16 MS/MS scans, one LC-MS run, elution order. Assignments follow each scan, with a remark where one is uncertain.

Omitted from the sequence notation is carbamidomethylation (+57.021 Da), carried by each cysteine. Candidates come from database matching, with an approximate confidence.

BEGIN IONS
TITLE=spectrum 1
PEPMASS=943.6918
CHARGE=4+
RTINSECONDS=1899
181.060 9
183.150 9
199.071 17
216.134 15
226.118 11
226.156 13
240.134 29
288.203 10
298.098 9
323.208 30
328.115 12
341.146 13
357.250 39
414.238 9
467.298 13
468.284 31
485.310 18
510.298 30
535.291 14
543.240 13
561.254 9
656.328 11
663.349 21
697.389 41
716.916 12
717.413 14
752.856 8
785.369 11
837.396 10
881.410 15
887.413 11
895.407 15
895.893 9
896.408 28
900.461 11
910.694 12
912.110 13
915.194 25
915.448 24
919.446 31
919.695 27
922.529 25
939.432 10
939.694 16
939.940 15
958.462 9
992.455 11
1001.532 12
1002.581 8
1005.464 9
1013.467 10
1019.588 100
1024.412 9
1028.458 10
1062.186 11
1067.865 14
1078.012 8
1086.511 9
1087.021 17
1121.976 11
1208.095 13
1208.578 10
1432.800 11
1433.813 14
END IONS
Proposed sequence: ESEKSLENETLNKEEDCHS[Phospho]PTSKPPKPDQPLK (confidence 0.75); ESEKSLENET[Phospho]LNKEEDCHSPTSKPPKPDQPLK (confidence 0.05); anything else (confidence 0.20)
The peaks do not settle the modification site.
From protein: Eukaryotic translation initiation factor 4B (Eif4b, Q8BGD9)
Ion assignments, assuming the first: b2-H2O = 199.071, internal-KS = 216.134, internal-QP = 226.118, internal-KP = 226.156, internal-CH = 298.098, internal-KPP = 323.208, b3-H2O = 328.115, internal-PDQ = 341.146, y3 = 357.250, internal-PTSK = 414.238, y4-H2O = 467.298, y4-NH3 = 468.284, y4 = 485.310, y9++ = 510.298, internal-PPKPD = 535.291, b5-H2O = 543.240, b5 = 561.254, b6-H2O = 656.328, internal-PPKPDQ = 663.349, y6 = 697.389, y13++ = 716.916, y13++ 13C = 717.413, b7-H2O = 785.369, y8 = 922.529, prec-NH3++++ = 939.432, y16-H2O++ = 939.940, y9 = 1019.588, b9-H2O = 1028.458, y19-H3PO4++ = 1086.511, y19-H3PO4++ 13C = 1087.021, y13 = 1432.800, y13 13C = 1433.813

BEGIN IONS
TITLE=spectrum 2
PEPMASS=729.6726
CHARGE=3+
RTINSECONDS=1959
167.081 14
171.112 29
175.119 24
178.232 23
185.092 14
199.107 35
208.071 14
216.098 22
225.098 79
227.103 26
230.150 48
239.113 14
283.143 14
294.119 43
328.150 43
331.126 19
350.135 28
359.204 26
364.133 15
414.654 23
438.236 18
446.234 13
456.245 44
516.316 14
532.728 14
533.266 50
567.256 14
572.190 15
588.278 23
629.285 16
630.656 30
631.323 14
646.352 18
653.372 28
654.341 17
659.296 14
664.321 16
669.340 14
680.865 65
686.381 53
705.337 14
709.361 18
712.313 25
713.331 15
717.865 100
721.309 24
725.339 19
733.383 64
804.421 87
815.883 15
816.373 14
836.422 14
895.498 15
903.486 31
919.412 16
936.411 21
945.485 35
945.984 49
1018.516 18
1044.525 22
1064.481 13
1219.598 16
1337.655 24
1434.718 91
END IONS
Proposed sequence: RQSS[Phospho]VTSQSQDVASLSSPSR (confidence 0.40); RQS[Phospho]SVTSQSQDVASLSSPSR (confidence 0.30); RQSSVT[Phospho]SQSQDVASLSSPSR (confidence 0.10); RQSSVTS[Phospho]QSQDVASLSSPSR (confidence 0.05); anything else (confidence 0.15)
The peaks do not settle the modification site.
From protein: Calcium-transporting ATPase (Atp2b2, S4R1C4)
Ion assignments, assuming the first: y1 = 175.119, internal-SQD = 331.126, y3 = 359.204, y4 = 446.234, y5 = 533.266, y6 = 646.352, b6-H2O = 721.309, y7 = 733.383, y8 = 804.421, y9 = 903.486, y10 = 1018.516

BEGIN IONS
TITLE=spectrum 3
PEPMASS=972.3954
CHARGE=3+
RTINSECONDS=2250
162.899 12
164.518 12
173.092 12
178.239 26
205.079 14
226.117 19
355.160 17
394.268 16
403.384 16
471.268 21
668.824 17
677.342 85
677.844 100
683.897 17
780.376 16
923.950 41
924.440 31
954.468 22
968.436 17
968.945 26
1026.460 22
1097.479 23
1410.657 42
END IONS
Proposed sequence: GPAETAAADS[Phospho]EADT[Phospho]DPEEERIEAGPAR (confidence 0.30); GPAET[Phospho]AAADS[Phospho]EADTDPEEERIEAGPAR (confidence 0.20); GPAET[Phospho]AAADSEADT[Phospho]DPEEERIEAGPAR (confidence 0.10); anything else (confidence 0.40)
The peaks do not settle the modification site.
Ion assignments, assuming the first: b3 = 226.117, b4 = 355.160, y5 = 471.268, y12-NH3++ = 668.824, y12++ = 677.342, y12++ 13C = 677.844

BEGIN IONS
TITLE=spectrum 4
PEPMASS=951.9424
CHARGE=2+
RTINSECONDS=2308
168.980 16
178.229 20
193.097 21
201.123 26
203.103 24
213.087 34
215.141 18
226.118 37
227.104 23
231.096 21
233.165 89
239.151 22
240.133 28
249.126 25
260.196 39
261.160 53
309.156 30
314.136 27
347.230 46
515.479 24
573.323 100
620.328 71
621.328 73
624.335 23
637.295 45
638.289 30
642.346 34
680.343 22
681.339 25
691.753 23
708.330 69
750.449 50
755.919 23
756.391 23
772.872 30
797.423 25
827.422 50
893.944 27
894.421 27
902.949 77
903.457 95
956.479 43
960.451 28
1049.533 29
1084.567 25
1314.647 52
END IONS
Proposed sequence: LFTETEKEANS[Phospho]PESLK (confidence 0.99)
From protein: Synaptotagmin-4 (Syt4, P40749)
Ion assignments: internal-SL = 201.123, internal-TE-CO = 203.103, internal-TE-H2O = 213.087, internal-PE = 227.104, internal-TE = 231.096, a2 = 233.165, internal-FT = 249.126, y2 = 260.196, b2 = 261.160, internal-PES = 314.136, y3 = 347.230, y5 = 573.323, y6-H3PO4 = 642.346, y7-H3PO4 = 756.391, y14-H3PO4++ = 772.872, y8-H3PO4 = 827.422, prec-H3PO4++ = 902.949, prec-H3PO4++ 13C = 903.457, y9-H3PO4 = 956.479, b8-H2O = 960.451, b9 = 1049.533, y10-H3PO4 = 1084.567, y12-H3PO4 = 1314.647

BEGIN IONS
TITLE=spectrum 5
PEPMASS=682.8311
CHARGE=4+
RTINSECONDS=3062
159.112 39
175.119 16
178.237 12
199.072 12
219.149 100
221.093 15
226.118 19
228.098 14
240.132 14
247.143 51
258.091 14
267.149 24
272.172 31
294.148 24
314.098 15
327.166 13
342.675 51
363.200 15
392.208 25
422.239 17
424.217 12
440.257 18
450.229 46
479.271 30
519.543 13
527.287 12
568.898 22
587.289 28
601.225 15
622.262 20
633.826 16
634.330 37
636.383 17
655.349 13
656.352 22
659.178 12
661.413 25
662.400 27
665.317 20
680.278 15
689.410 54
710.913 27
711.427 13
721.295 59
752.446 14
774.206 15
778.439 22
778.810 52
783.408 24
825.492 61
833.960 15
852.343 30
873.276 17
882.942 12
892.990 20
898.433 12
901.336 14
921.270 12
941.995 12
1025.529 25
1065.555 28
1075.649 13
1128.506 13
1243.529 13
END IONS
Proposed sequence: RAPPGPLPPAAS[Phospho]PGPPAAS[Phospho]PPAAPSSPR (confidence 0.30); RAPPGPLPPAAS[Phospho]PGPPAASPPAAPSS[Phospho]PR (confidence 0.15); RAPPGPLPPAAS[Phospho]PGPPAASPPAAPS[Phospho]SPR (confidence 0.05); anything else (confidence 0.50)
The peaks do not settle the modification site.
Ion assignments, assuming the first: y1 = 175.119, y2 = 272.172, b5 = 479.271, a7 = 661.413, b14-NH3++ = 665.317, b7 = 689.410

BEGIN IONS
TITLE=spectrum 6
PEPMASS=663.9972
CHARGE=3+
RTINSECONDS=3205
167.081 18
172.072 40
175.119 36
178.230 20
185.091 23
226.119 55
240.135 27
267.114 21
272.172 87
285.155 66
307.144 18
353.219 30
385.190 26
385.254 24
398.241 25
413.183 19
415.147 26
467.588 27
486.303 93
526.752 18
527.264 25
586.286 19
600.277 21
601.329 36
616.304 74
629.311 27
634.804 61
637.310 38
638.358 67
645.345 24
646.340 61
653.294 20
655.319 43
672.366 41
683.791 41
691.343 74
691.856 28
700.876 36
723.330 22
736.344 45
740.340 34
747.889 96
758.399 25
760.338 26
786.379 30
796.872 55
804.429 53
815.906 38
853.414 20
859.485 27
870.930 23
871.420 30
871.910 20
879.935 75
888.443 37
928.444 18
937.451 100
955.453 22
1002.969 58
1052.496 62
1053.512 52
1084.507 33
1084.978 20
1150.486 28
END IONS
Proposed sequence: GNIILIPERSNS[Phospho]PENTR (confidence 0.90); GNIILIPERS[Phospho]NSPENTR (confidence 0.10)
The peaks do not settle the modification site.
From protein: Phospholipid phosphatase-related protein type 4 (Plppr4, Q7TME0)
Ion assignments, assuming the first: b2 = 172.072, y1 = 175.119, b3 = 285.155, b4 = 398.241, y5 = 616.304, y11-H3PO4++ = 634.804, y11++ = 683.791, y12-H3PO4++ = 691.343, y12++ = 740.340, y13-H3PO4++ = 747.889, y13++ = 796.872, y14-H3PO4++ = 804.429, y14++ = 853.414

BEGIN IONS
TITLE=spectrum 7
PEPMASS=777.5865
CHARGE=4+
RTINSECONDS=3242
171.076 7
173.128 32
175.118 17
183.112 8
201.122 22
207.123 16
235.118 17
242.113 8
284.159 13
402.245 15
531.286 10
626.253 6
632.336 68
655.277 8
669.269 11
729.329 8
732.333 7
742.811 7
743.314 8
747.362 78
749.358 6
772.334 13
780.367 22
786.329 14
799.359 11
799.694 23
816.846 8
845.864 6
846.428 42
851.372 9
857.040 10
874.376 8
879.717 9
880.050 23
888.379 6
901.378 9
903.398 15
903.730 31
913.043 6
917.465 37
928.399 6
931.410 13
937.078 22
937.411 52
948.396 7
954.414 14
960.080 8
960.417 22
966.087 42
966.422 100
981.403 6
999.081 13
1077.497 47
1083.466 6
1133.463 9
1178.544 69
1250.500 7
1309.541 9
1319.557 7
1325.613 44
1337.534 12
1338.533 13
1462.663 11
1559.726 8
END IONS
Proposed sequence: ISTAS[Phospho]GDGRHYCYPHFTCAVDTENIR (confidence 0.35); IST[Phospho]ASGDGRHYCYPHFTCAVDTENIR (confidence 0.30); ISTASGDGRHY[Phospho]CYPHFTCAVDTENIR (confidence 0.15); IS[Phospho]TASGDGRHYCYPHFTCAVDTENIR (confidence 0.10)
The peaks do not settle the modification site.
From protein: Guanine nucleotide-binding protein G(s) subunit alpha isoforms XLas (Gnas, Q6R0H7)
Ion assignments, assuming the first: a2 = 173.128, y1 = 175.118, b2-H2O = 183.112, b2 = 201.122, internal-PH-CO = 207.123, internal-PH = 235.118, b3-H2O = 284.159, y3 = 402.245, y4 = 531.286, y5 = 632.336, y6 = 747.362, y13++ = 780.367, y19+++ = 799.359, y19+++ 13C = 799.694, y7 = 846.428, y8 = 917.465, y9 = 1077.497, y17-NH3++ = 1083.466, y10 = 1178.544, y11 = 1325.613, y12 = 1462.663, y13 = 1559.726

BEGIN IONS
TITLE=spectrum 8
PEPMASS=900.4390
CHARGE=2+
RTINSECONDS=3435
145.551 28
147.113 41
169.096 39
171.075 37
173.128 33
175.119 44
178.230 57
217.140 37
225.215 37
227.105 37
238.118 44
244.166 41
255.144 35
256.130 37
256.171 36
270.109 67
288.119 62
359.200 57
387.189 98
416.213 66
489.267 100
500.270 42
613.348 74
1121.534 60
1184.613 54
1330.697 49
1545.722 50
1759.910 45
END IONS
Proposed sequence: GTEVIIIT[Phospho]TDTSPSGTK (confidence 0.40); GTEVIIITTDTS[Phospho]PSGTK (confidence 0.35); GTEVIIITT[Phospho]DTSPSGTK (confidence 0.10); anything else (confidence 0.15)
The peaks do not settle the modification site.
From protein: Ankyrin repeat domain 34A (Ankrd34a, B2RW11)
Ion assignments, assuming the first: y1 = 147.113, b3-H2O = 270.109, b3 = 288.119, b4 = 387.189, y5 = 489.267, b5 = 500.270, b6 = 613.348

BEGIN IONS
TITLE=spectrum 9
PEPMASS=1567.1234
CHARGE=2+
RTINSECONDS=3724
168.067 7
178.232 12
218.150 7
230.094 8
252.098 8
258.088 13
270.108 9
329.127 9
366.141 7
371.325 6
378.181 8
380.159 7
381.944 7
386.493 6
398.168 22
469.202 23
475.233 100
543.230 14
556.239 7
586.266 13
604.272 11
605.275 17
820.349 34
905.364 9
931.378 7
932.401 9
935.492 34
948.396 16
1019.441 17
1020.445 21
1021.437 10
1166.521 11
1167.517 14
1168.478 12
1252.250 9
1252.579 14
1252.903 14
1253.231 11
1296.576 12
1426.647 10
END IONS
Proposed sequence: EGTQASEGYFSQS[Phospho]QEEEFAQSEEPCAK (confidence 0.45); EGTQASEGYFS[Phospho]QSQEEEFAQSEEPCAK (confidence 0.30); EGTQAS[Phospho]EGYFSQSQEEEFAQSEEPCAK (confidence 0.10); anything else (confidence 0.15)
The peaks do not settle the modification site.
From protein: Drebrin (Dbn1, Q9QXS6)
Ion assignments, assuming the first: y2 = 218.150, internal-PC-CO = 230.094, internal-PC = 258.088, b3-H2O = 270.108, internal-PCA = 329.127, y3 = 378.181, b4-H2O = 398.168, b5-H2O = 469.202, y4 = 475.233, b6-H2O = 556.239, y5-H2O = 586.266, y5 = 604.272, y7 = 820.349, b9-H2O = 905.364, y8-NH3 = 931.378, y8 = 948.396, y9 = 1019.441, y9 13C = 1020.445, y10 = 1166.521, y10 13C = 1167.517

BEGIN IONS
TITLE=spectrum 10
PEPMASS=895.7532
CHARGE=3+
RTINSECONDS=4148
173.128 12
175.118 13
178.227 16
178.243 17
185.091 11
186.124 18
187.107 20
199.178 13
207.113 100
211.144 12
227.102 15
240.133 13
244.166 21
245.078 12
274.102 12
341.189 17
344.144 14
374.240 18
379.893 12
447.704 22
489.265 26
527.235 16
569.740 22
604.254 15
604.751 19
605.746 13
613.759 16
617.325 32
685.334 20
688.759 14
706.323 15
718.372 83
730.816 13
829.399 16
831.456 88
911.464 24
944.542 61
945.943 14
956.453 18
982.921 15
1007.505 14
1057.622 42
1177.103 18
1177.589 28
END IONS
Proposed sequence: SFPSRS[Phospho]PSQGDEDSALILTQDNLK (confidence 0.50); SFPS[Phospho]RSPSQGDEDSALILTQDNLK (confidence 0.15); S[Phospho]FPSRSPSQGDEDSALILTQDNLK (confidence 0.10); SFPSRSPS[Phospho]QGDEDSALILTQDNLK (confidence 0.10)
The peaks do not settle the modification site.
From protein: Phosphatidylinositol-3-phosphate phosphatase MTMR7 (Mtmr7, Q9Z2C9)
Ion assignments, assuming the first: internal-PS = 185.091, a2 = 207.113, internal-DE = 245.078, internal-DSA = 274.102, y3 = 374.240, y4 = 489.265, y5 = 617.325, y6 = 718.372, y7 = 831.456, y8 = 944.542, b9-H3PO4 = 956.453, y9 = 1057.622

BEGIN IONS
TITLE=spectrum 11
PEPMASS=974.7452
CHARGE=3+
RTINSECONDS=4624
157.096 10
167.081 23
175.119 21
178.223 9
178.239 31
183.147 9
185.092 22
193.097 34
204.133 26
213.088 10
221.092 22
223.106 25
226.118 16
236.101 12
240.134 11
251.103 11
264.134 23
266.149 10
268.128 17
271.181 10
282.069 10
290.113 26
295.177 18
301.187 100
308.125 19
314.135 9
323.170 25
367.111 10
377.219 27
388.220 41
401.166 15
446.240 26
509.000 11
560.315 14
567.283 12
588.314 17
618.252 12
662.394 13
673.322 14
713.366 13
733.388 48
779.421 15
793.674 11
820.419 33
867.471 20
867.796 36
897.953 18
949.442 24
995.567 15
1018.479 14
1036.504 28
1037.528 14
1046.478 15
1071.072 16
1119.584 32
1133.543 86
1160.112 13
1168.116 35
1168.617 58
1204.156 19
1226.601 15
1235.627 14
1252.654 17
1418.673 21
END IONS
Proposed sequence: GYSYFTGSS[Phospho]PPLS[Phospho]PSTPSESPTFSPGK (confidence 0.55); GYSYFTGS[Phospho]SPPLS[Phospho]PSTPSESPTFSPGK (confidence 0.15); GYSYFT[Phospho]GSSPPLS[Phospho]PSTPSESPTFSPGK (confidence 0.10); anything else (confidence 0.20)
The peaks do not settle the modification site.
Ion assignments, assuming the first: a2 = 193.097, y2 = 204.133, b2 = 221.092, b3-H2O = 290.113, y3 = 301.187, b3 = 308.125, internal-PSE = 314.135, y4 = 388.220, internal-PSES = 401.166, y11++ = 567.283, b5 = 618.252, y7 = 733.388, y8 = 820.419, y18-H3PO4++ = 897.953, y10-H2O = 1018.479, y10 = 1036.504, y11 = 1133.543, y14 = 1418.673

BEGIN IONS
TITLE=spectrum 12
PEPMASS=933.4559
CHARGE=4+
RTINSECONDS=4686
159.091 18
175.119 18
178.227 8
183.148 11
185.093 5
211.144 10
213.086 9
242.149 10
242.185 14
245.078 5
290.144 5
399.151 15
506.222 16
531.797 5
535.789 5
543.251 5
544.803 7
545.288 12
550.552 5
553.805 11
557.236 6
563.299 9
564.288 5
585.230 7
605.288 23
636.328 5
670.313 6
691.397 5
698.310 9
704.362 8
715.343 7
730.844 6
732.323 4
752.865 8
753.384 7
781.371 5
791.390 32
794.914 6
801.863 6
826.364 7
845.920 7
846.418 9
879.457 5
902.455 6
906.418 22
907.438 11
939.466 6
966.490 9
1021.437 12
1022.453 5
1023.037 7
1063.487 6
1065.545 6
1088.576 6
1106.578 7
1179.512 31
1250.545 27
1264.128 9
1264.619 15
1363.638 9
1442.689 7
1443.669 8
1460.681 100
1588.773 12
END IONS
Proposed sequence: KLSDHKLNST[Phospho]PDADWLQLKPLAGTDDSVVSEDR (confidence 0.40); KLS[Phospho]DHKLNSTPDADWLQLKPLAGTDDSVVSEDR (confidence 0.35); KLSDHKLNS[Phospho]TPDADWLQLKPLAGTDDSVVSEDR (confidence 0.20)
The peaks do not settle the modification site.
From protein: Zinc transporter ZIP10 (Slc39a10, Q6P5F6)
Ion assignments, assuming the first: imm. W = 159.091, y1 = 175.119, internal-PL-CO = 183.148, internal-PD-CO = 185.093, internal-PL = 211.144, internal-PD = 213.086, internal-LQ = 242.149, b2 = 242.185, internal-ED = 245.078, y2 = 290.144, internal-PDAD = 399.151, y4 = 506.222, b10-H3PO4++ = 553.805, b5-H2O = 563.299, b5-NH3 = 564.288, internal-PDADW = 585.230, y5 = 605.288, b6-H2O = 691.397, internal-PDADWL = 698.310, y6 = 704.362, y14++ = 730.844, b14-H3PO4++ = 752.865, y7 = 791.390, b14++ = 801.863, b15-H3PO4++ = 845.920, b15-H3PO4++ 13C = 846.418, b16-H3PO4++ = 902.455, y8 = 906.418, b17-H3PO4++ = 966.490, y9 = 1021.437, b18-H3PO4++ = 1023.037, b18-NH3++ = 1063.487, b10-H3PO4 = 1106.578, y11 = 1179.512, y12 = 1250.545, y23++ = 1264.128, y23++ 13C = 1264.619, y13 = 1363.638, y14-H2O = 1442.689, y14-NH3 = 1443.669, y14 = 1460.681, y15 = 1588.773

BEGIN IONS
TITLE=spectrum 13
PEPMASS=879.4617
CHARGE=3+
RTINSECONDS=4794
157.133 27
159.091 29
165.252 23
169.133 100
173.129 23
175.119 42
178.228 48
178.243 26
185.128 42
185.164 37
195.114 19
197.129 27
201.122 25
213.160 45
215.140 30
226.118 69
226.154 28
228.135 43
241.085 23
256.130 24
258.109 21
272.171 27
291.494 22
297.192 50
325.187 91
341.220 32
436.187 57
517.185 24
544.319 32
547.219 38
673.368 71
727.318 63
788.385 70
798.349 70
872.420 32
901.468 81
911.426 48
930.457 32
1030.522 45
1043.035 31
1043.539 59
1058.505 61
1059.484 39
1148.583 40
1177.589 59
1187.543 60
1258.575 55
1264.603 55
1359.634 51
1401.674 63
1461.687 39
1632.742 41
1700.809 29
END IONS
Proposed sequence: AGPVQVLIVKDDHSFELDEAALNR (confidence 0.99)
From protein: Atlastin-1 (Atl1, Q8BH66)
Ion assignments: y1 = 175.119, b3 = 226.118, a4 = 297.192, b4 = 325.187, internal-QVL = 341.220, y5 = 544.319, y6 = 673.368, y7 = 788.385, y8 = 901.468, y9 = 1030.522, y18++ = 1043.035, y18++ 13C = 1043.539, y10 = 1177.589, y11 = 1264.603, y12 = 1401.674
Probably co-isolated: LALTTAEFLAYQCEK, charge 2, m/z 879.44; its peaks: b2 = 185.128, y3 = 436.187, y6 = 798.349, y7 = 911.426, y9 = 1187.543, y10 = 1258.575

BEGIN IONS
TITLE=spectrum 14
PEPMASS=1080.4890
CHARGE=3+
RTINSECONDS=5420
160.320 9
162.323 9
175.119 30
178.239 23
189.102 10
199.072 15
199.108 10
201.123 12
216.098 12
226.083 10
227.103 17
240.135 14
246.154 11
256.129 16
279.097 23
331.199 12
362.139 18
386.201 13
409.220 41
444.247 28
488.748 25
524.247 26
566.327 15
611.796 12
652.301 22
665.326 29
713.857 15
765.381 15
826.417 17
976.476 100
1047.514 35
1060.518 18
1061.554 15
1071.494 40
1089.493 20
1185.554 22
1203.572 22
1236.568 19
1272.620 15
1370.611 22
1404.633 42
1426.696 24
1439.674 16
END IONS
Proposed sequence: QSGLGSQCTGLFSTTVLGGSSS[Phospho]APNLQDYAR (confidence 0.40); QSGLGSQCTGLFSTTVLGGSS[Phospho]SAPNLQDYAR (confidence 0.40); QSGLGSQCTGLFSTTVLGGS[Phospho]SSAPNLQDYAR (confidence 0.10)
The peaks do not settle the modification site.
From protein: Inositol hexakisphosphate and diphosphoinositol-pentakisphosphate kinase 1 (Ppip5k1, A2ARP1)
Ion assignments, assuming the first: y1 = 175.119, b2-NH3 = 199.072, internal-TV = 201.123, b2 = 216.098, y2 = 246.154, internal-DY = 279.097, b4 = 386.201, y3 = 409.220, y8++ = 488.748, y4 = 524.247, y5 = 652.301, y6 = 765.381, y8 = 976.476, y9 = 1047.514, b11-H2O = 1071.494, b11 = 1089.493, y11-H3PO4 = 1203.572, b12 = 1236.568, y14-H3PO4 = 1404.633

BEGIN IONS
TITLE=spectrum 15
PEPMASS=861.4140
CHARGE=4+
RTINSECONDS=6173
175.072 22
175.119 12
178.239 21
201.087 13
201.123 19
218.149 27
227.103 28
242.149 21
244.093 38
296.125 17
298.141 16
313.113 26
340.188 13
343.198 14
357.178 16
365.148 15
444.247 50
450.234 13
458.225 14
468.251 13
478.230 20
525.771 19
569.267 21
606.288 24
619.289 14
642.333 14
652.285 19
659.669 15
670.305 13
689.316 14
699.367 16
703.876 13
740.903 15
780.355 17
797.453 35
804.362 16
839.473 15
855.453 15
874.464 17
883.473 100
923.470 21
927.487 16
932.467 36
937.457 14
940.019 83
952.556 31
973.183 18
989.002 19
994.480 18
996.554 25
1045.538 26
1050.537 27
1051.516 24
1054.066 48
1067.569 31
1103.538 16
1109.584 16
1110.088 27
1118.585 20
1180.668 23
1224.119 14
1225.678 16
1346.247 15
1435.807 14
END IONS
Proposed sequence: SSSS[Phospho]PELQTLQDILGDLGDKIDIGRLS[Phospho]PEAK (confidence 0.45); SSS[Phospho]SPELQTLQDILGDLGDKIDIGRLS[Phospho]PEAK (confidence 0.30); SSSSPELQT[Phospho]LQDILGDLGDKIDIGRLS[Phospho]PEAK (confidence 0.10)
The peaks do not settle the modification site.
From protein: Tuberin (Tsc2, Q61037)
Ion assignments, assuming the first: b2 = 175.072, internal-EA = 201.087, y2-NH3 = 201.123, y2 = 218.149, internal-PE = 227.103, internal-LQ = 242.149, b3-H2O = 244.093, internal-PEA = 298.141, internal-PEL = 340.188, internal-LQT = 343.198, internal-LQD = 357.178, y4 = 444.247, internal-TLQD = 458.225, y9++ = 525.771, y18+++ = 659.669, b7-H3PO4 = 670.305, y12++ = 703.876, y14-H3PO4++ = 740.903, y15-H3PO4++ = 797.453, y8-H3PO4 = 839.473, y17-H3PO4++ = 883.473, y17-H2O++ = 923.470, y17++ = 932.467, y8 = 937.457, y18-H3PO4++ = 940.019, y9-H3PO4 = 952.556, y26+++ = 973.183, y18++ = 989.002, y19-H3PO4++ = 996.554, y19++ = 1045.538, y9 = 1050.537, y20-H3PO4++ = 1054.066, y10-H3PO4 = 1067.569, y11-H3PO4 = 1180.668

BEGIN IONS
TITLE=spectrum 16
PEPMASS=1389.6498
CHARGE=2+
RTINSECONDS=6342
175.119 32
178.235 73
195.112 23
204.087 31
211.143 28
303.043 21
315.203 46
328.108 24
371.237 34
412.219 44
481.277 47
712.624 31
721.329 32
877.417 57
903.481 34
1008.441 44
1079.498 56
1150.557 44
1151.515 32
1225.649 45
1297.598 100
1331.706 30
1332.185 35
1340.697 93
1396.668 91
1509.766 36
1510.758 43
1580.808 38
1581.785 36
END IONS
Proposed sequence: DVVDYSEENFAIVFAAMGVNMETAR (confidence 0.90)
From protein: V-type proton ATPase subunit B, brain isoform (Atp6v1b2, P62814)
Ion assignments: y1 = 175.119, y6 = 721.329, y8 = 877.417, y10 = 1079.498, y12 = 1297.598, y13 = 1396.668, y14 = 1509.766, y14 13C = 1510.758, y15 = 1580.808

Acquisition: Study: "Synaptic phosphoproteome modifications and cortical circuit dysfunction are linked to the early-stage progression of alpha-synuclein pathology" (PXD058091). Taxonomy: Mus musculus. Sample conditions: strain: C57; material: sensorimotor cortex homogenate; treatment: alpha-synuclein preformed fibrils; time: 3 months post-injection; extract: phosphopeptide enrichment (PolyMAC). Digested with trypsin. The peptide ions were fragmented by HCD; the mass spectrometer was Orbitrap Fusion Lumos.